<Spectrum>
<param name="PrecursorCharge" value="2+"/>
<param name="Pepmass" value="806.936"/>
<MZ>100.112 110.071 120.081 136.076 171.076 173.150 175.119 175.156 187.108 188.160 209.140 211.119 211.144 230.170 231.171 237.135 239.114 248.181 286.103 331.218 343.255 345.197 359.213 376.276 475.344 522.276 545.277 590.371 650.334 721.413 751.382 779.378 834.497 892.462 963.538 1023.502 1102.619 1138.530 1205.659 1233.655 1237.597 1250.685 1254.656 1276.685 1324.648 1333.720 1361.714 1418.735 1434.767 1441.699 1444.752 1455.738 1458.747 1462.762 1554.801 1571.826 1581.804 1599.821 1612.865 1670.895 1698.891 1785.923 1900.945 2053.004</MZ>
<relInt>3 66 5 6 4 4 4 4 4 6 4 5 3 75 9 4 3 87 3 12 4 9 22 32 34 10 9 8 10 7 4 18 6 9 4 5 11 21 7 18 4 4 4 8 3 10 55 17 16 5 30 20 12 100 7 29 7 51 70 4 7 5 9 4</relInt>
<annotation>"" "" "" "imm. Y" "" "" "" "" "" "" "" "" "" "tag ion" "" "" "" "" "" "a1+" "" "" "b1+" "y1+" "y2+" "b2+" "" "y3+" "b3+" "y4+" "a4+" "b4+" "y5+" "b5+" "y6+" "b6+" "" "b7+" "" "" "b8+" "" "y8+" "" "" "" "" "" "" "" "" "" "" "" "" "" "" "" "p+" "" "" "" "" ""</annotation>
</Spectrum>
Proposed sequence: [TMT6plex]-EYQELMN[Deamidated]VK[TMT6plex] [0.99]
Formula: C66[13C]8H119N13[15N]2O22S | Cleavages seen: 8 of 8 | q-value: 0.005 | Observed mass: 1611.857 Da | Residues whose order the peaks leave open: none

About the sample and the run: Species sampled: Homo sapiens. Recorded for this sample: material: esophageal biopsy; multiplexed: Barrett's esophagus, paired adjacent normal and non-Barrett's control biopsies. Protease for the digest: trypsin. Which instrument? Q Exactive HF-X. The software merged each recognised isotope cluster into one peak at charge 1.